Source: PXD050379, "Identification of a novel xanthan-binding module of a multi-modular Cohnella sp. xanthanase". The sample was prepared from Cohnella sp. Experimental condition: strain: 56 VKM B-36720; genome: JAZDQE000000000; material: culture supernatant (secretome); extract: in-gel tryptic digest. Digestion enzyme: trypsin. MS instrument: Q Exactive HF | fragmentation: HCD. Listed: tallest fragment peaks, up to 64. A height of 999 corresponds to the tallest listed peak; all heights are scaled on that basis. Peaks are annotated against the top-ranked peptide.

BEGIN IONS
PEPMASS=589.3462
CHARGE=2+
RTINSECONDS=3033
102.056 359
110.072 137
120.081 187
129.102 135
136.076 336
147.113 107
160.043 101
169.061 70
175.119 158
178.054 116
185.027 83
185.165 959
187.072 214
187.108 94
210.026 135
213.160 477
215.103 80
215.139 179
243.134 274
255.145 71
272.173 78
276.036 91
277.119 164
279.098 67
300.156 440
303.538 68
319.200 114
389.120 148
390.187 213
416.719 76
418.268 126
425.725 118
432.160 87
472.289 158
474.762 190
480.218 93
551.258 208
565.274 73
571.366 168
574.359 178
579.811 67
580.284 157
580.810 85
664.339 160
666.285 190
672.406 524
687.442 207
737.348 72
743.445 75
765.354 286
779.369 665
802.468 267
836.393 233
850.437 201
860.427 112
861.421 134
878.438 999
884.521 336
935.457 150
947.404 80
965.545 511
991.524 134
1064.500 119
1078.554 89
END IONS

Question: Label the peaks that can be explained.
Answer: 147.113 [y1] | 319.200 [y3] | 418.268 [y4] | 574.359 [y6] | 687.442 [y7] | 802.468 [y8] | 965.545 [y9] | 213.160 [b2] | 129.102 [y1-H2O] | 474.762 [y9-NH3^2] | 185.165 [a2] | 136.076 [imm. Y]

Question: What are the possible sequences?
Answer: VLYDLGVVATK
Est. probability: 0.99